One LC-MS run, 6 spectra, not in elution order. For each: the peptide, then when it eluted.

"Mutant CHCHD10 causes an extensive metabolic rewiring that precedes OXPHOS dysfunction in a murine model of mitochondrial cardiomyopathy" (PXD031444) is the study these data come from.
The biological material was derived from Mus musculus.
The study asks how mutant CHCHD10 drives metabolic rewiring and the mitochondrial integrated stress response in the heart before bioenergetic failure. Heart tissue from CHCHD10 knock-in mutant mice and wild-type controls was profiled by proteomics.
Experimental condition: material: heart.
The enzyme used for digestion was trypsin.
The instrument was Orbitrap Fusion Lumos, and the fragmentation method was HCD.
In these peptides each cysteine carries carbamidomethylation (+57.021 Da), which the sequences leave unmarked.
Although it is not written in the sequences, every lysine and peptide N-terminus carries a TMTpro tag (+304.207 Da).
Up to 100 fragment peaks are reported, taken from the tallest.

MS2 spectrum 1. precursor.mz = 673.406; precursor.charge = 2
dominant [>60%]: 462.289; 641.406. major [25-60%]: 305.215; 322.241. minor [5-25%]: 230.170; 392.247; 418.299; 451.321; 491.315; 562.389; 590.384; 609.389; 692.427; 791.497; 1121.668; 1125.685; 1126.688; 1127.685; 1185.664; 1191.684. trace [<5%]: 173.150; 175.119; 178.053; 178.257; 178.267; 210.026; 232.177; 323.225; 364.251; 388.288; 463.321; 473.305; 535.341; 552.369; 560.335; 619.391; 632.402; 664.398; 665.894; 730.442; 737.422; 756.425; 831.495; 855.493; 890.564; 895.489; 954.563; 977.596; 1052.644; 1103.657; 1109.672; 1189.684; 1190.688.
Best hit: SVVM(ox)GTK
Conf.: 99%
Explained peaks:
m/z 305.215: cleaved tag
m/z 364.251: a1
m/z 392.247: b1
m/z 451.321: y1
m/z 463.321: a2
m/z 473.305: b2-H2O
m/z 491.315: b2
m/z 535.341: y2-NH3
m/z 552.369: y2
m/z 562.389: a3
m/z 590.384: b3
m/z 609.389: y3
m/z 641.406: precursor-CH4SO 2+
m/z 664.398: precursor-H2O 2+
m/z 692.427: y4-CH4SO
m/z 730.442: b5-CH4SO
m/z 737.422: b4
m/z 756.425: y4
m/z 791.497: y5-CH4SO
m/z 831.495: b6-CH4SO
m/z 855.493: y5
m/z 890.564: y6-CH4SO
m/z 895.489: b6
m/z 954.563: y6
Elution time: 25.4 minutes

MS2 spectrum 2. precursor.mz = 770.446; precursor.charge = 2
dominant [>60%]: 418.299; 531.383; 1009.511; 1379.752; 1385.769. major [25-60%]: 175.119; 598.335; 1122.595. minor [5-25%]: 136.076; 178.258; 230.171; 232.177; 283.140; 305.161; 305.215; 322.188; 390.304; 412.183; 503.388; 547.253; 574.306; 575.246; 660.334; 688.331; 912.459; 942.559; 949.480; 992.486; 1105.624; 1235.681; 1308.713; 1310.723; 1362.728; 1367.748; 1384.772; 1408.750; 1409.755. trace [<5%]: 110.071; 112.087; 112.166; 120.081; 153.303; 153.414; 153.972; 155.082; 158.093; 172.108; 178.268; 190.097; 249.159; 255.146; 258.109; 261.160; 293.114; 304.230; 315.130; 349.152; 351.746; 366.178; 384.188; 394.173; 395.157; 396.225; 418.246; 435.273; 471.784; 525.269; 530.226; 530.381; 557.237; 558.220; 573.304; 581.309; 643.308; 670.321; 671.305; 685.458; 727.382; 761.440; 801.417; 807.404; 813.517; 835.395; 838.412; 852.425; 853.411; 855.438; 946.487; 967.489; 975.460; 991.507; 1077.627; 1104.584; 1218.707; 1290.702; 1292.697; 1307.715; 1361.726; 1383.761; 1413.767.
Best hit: LIPGQEYIFR
Conf.: 99%
Explained peaks:
m/z 112.087: imm. R-NH3
m/z 120.081: imm. F
m/z 136.076: imm. Y
m/z 155.082: int. PG
m/z 158.093: y1-NH3
m/z 175.119: y1
m/z 258.109: int. QE
m/z 261.160: int. IF
m/z 283.140: int. PGQ
m/z 293.114: int. EY
m/z 305.161: y2-NH3
m/z 305.215: cleaved tag
m/z 315.130: int. GQE
m/z 322.188: y2
m/z 390.304: a1
m/z 396.225: int. IPGQ
m/z 412.183: int. PGQE
m/z 418.246: y3-NH3
m/z 418.299: b1
m/z 435.273: y3
m/z 503.388: a2
m/z 531.383: b2
m/z 575.246: int. PGQEY
m/z 581.309: y4-NH3
m/z 598.335: y4
m/z 685.458: b4
m/z 688.331: int. PGQEYI
m/z 727.382: y5
m/z 761.440: precursor-H2O 2+
m/z 813.517: b5
m/z 838.412: y6-NH3
m/z 855.438: y6
m/z 912.459: y7
m/z 942.559: b6
m/z 991.507: y8-H2O
m/z 992.486: y8-NH3
m/z 1009.511: y8
m/z 1077.627: a7
m/z 1104.584: y9-H2O
m/z 1105.624: b7
m/z 1122.595: y9
m/z 1218.707: b8
Elution time: 79.1 minutes

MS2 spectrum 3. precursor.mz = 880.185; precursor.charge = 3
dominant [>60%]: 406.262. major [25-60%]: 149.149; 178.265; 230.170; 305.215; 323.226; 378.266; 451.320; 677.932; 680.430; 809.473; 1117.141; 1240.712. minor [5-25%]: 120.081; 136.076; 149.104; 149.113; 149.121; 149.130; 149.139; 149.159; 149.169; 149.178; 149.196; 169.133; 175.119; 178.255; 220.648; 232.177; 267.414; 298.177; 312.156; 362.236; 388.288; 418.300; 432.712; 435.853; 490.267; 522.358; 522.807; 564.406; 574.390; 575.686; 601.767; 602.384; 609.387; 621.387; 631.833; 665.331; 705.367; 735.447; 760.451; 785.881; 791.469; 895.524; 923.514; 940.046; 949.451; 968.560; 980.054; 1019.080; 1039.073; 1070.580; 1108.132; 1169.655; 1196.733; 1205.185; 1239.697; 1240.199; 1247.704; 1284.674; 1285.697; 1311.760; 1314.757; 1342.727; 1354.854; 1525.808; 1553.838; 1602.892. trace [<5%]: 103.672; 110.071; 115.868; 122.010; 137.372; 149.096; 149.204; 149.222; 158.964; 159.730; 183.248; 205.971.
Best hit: TPVTGYFVDLKEASAK
Conf.: 99%
Explained peaks:
m/z 120.081: imm. F
m/z 136.076: imm. Y
m/z 298.177: int. PVT
m/z 305.215: cleaved tag
m/z 378.266: a1
m/z 406.262: b1
m/z 451.320: y1
m/z 522.358: y2
m/z 574.390: a3
m/z 602.384: b3
m/z 609.387: y3
m/z 621.387: y6 2+
m/z 665.331: int. PVTGYF
m/z 677.932: y7 2+
m/z 680.430: y4
m/z 735.447: y8 2+
m/z 760.451: b5
m/z 791.469: y5-H2O
m/z 809.473: y5
m/z 895.524: a6
m/z 923.514: b6
m/z 940.046: y11 2+
m/z 968.560: y12 2+
m/z 980.054: b12 2+
m/z 1019.080: y13 2+
m/z 1070.580: b7
m/z 1108.132: y15-H2O 2+
m/z 1117.141: y15 2+
m/z 1169.655: b8
m/z 1284.674: b9
m/z 1354.854: y7
Elution time: 82.2 minutes

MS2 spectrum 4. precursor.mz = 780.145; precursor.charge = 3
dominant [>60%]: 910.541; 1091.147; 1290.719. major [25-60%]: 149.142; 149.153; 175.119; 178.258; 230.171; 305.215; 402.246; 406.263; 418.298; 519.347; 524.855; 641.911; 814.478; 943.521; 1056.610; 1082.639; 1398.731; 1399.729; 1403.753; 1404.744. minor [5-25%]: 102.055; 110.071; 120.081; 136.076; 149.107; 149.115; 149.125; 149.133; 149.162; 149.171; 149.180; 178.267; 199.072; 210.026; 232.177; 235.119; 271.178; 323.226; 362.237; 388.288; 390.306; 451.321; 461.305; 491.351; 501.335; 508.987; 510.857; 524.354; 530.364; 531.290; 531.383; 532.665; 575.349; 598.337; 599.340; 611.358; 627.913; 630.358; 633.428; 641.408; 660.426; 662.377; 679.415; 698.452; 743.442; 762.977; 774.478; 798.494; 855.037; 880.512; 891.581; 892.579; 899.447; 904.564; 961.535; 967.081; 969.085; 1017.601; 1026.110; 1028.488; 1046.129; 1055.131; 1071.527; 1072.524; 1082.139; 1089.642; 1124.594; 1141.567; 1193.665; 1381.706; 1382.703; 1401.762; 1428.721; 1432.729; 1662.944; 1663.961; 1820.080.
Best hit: TLPKPHLEAIVENLR
Conf.: 99%
Explained peaks:
m/z 102.055: imm. E
m/z 110.071: imm. H
m/z 175.119: y1
m/z 235.119: int. PH
m/z 271.178: y2-NH3
m/z 305.215: cleaved tag
m/z 402.246: y3
m/z 406.263: b1
m/z 491.351: a2
m/z 501.335: b2-H2O
m/z 519.347: b2
m/z 524.855: b4 2+
m/z 530.364: int. PK
m/z 531.290: y4
m/z 630.358: y5
m/z 641.911: b6 2+
m/z 698.452: b7 2+
m/z 743.442: y6
m/z 762.977: b8 2+
m/z 798.494: b9 2+
m/z 814.478: y7
m/z 855.037: b10 2+
m/z 904.564: b11 2+
m/z 910.541: y13 2+
m/z 943.521: y8
m/z 967.081: y14 2+
m/z 969.085: b12 2+
m/z 1017.601: b13-NH3 2+
m/z 1026.110: b13 2+
m/z 1056.610: y9
m/z 1193.665: y10
m/z 1290.719: y11
m/z 1820.080: y13
Elution time: 72.0 minutes

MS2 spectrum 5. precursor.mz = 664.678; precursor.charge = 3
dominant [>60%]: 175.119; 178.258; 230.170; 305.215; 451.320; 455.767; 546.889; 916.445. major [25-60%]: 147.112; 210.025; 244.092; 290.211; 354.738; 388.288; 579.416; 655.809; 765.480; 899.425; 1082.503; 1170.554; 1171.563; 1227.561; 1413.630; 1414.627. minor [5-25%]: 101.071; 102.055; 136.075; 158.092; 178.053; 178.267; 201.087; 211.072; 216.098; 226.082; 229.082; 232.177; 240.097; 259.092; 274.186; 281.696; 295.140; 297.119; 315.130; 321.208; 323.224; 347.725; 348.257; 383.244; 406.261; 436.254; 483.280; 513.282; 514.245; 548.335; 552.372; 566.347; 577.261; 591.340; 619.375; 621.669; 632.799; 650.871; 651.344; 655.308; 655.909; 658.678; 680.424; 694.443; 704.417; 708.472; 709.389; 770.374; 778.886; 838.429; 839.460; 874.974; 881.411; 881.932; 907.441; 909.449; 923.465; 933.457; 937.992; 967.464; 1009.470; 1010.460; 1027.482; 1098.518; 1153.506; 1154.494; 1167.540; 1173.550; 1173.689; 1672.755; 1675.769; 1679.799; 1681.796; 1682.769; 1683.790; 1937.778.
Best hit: MSSVEEDSDTKR
Conf.: 99%
Explained peaks:
m/z 102.055: imm. E
m/z 158.092: y1-NH3
m/z 175.119: y1
m/z 305.215: cleaved tag
m/z 354.738: y3 2+
m/z 436.254: b1
m/z 455.767: y5 2+
m/z 513.282: y6 2+
m/z 658.678: precursor-H2O 3+
m/z 708.472: y3
m/z 709.389: b4
m/z 770.374: y11-NH3 2+
m/z 778.886: y11 2+
m/z 838.429: b5
m/z 909.449: b11 2+
m/z 967.464: b6
m/z 1082.503: b7
Elution time: 25.9 minutes

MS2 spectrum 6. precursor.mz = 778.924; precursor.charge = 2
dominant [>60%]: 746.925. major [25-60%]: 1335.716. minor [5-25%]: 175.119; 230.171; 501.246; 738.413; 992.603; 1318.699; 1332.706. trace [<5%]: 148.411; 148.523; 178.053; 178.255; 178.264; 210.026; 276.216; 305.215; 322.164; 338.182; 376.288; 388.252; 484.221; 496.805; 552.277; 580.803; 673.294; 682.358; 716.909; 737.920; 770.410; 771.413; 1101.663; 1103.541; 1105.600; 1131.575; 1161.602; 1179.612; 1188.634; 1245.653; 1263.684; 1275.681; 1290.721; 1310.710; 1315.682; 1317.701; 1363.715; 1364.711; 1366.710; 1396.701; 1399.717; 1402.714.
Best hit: M(ox)KGDYYR
Conf.: 99%
Explained peaks:
m/z 175.119: y1
m/z 305.215: cleaved tag
m/z 338.182: y2
m/z 484.221: y3-NH3
m/z 501.246: y3
m/z 673.294: y5
m/z 746.925: precursor-CH4SO 2+
m/z 770.410: precursor-NH3 2+
m/z 992.603: b4-CH4SO
m/z 1105.600: y6
m/z 1364.711: b6-H2O
Elution time: 19.2 minutes